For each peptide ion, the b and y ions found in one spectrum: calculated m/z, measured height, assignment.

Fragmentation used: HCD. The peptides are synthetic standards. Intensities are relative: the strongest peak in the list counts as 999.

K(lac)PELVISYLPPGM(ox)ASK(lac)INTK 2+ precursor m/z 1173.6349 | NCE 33
147.113 43 y1
298.176 192 b2
362.203 76 y3
427.219 438 b3
475.287 52 y4
540.303 328 b4
639.371 386 b5
752.455 137 b6
762.436 70 y6
833.473 63 y7
1002.551 45 b8
1037.530 59 y9
1134.582 85 y10
1231.635 999 y11
1344.719 97 y12
1594.815 84 y14

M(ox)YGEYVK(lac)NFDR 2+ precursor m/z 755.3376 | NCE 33
175.119 519 y1
290.146 70 y2
311.106 370 b2
368.127 161 b3
437.214 126 y3
497.170 127 b4
551.257 345 y4
751.373 601 y5
850.442 438 y6
1013.505 665 y7
1142.548 205 y8
1199.569 999 y9
1362.632 188 y10

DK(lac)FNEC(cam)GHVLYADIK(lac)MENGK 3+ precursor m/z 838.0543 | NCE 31
147.113 101 y1
204.134 178 y2
316.150 999 b2
318.177 277 y3
389.692 48 y6^2+
446.234 43 y7^2+
447.220 231 y4
463.219 234 b3
530.711 4 b8^2+
577.262 47 b4
578.260 347 y5
677.340 18 y11^2+
706.304 41 b5
753.838 8 b12^2+
778.376 329 y6
795.403 42 y13^2+
823.914 8 y14^2+
891.460 199 y7
1006.487 220 y8
1077.525 254 y9
1097.993 2 b17^2+
1155.014 15 b18^2+
1183.525 13 b19^2+
1240.588 184 y10
1353.672 231 y11
1452.740 60 y12
1506.668 2 b12
1589.799 13 y13

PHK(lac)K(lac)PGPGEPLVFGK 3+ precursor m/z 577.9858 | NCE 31
147.113 682 y1
204.134 536 y2
235.119 698 b2
282.181 17 y5^2+
318.179 590 b4^2+
330.708 220 y6^2+
351.203 623 y3
366.706 176 b5^2+
395.216 571 b6^2+
435.235 261 b3
443.743 152 b7^2+
450.271 203 y4
472.266 600 y9^2+
500.777 63 y10^2+
536.775 144 b9^2+
549.303 323 y11^2+
563.355 258 y5
635.351 803 b4
660.408 999 y6
691.377 60 b12^2+
789.425 501 b6
846.472 382 y8
943.525 733 y9
1000.546 141 y10
1072.542 117 b9
1097.599 38 y11

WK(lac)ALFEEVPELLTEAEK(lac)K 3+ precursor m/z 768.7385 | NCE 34
147.113 173 y1
347.229 417 y2
387.203 318 b2
424.221 74 b6^2+
458.240 342 b3
476.271 115 y3
547.309 303 y4
571.324 216 b4
615.335 275 y10^2+
676.351 202 y5
718.392 213 b5
777.399 813 y6
847.435 218 b6
890.483 482 y7
976.477 346 b7
1003.567 432 y8
1059.564 62 y17^2+
1075.546 193 b8
1132.610 375 y9
1229.662 999 y10

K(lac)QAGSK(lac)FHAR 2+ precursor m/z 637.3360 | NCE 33
175.119 147 y1
246.156 98 y2
329.182 242 b2
383.215 95 y3
400.219 77 b3
437.730 23 y7^2+
457.241 999 b4
473.249 30 y8^2+
514.762 197 b8^2+
530.283 66 y4
537.278 51 y9^2+
730.399 49 y5
817.432 84 y6
874.453 399 y7
945.490 981 y8
1028.516 360 b8
1073.549 277 y9

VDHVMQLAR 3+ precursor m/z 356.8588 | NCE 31
123.582 13 y2^2+
175.119 999 y1
226.119 89 b4^2+
246.156 480 y2
291.639 26 b5^2+
352.162 467 b3
359.240 655 y3
427.737 174 y7^2+
451.230 296 b4
485.250 244 y8^2+
487.299 236 y4
582.270 142 b5
618.339 104 y5
710.329 81 b6
717.408 115 y6

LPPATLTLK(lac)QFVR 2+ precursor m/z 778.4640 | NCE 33
175.119 156 y1
211.144 155 b2
308.197 23 b3
379.234 19 b4
421.256 20 y3
480.282 28 b5
549.314 39 y4
593.366 16 b6
673.396 91 y11^2+
721.922 932 y12^2+
749.430 77 y5
862.515 104 y6
963.562 232 y7
1076.646 103 y8
1177.694 178 y9
1248.731 141 y10
1345.784 999 y11

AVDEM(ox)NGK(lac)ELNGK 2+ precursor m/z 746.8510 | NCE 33
147.113 210 y1
171.113 505 b2
204.134 700 y2
286.140 488 b3
318.177 999 y3
415.182 142 b4
431.261 623 y4
539.763 51 y9^2+
560.304 601 y5
562.218 56 b5
604.285 27 y10^2+
676.261 38 b6
733.282 53 b7
760.420 197 y6
817.441 721 y7
931.484 755 y8
933.398 47 b8
1062.441 19 b9
1078.520 347 y9
1175.525 15 b10
1207.562 145 y10
1322.589 444 y11